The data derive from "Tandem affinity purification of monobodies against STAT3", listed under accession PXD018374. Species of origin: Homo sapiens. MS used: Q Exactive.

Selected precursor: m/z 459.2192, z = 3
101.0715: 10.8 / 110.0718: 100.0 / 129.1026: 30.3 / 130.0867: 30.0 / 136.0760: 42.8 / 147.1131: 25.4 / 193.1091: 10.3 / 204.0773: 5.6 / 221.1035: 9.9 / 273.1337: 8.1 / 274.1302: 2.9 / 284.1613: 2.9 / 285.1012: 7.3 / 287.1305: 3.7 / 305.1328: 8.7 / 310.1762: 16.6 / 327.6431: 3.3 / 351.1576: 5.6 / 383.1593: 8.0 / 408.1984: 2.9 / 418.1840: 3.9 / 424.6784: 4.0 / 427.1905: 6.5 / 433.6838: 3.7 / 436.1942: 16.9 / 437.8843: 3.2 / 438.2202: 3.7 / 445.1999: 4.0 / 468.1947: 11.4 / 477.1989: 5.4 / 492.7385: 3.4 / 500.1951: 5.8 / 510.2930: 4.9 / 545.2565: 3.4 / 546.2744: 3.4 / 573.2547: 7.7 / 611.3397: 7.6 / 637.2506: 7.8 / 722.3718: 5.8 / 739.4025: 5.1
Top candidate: HM(ox)ASGHQTSLYK
Probability correct: 99%
PTMs: oxidation on M2; Monoisotopic mass: 1374.6350 Da; Error: +0.5 ppm; Matched intensity: 83%; Measured neutral mass: 1374.636 Da
Ions assigned:
- 101.0715: Q immonium
- 110.0718: H immonium
- 129.1026: y1-H2O
- 130.0867: y1-NH3
- 136.0760: Y immonium
- 147.1131: y1
- 221.1035: b2-CH4SO
- 285.1012: b2
- 310.1762: y2
- 383.1593: b7++
- 424.6784: b8-H2O++
- 433.6838: b8++
- 436.1942: b5-CH4SO
- 437.8843: parent-CH4SO+++
- 438.2202: parent-CH4SO+++ M+1
- 468.1947: b9-H2O++
- 477.1989: b9++
- 500.1951: b5
- 510.2930: y4
- 546.2744: y10++
- 573.2547: b6-CH4SO
- 611.3397: y5
- 637.2506: b6
- 722.3718: y6-NH3
- 739.4025: y6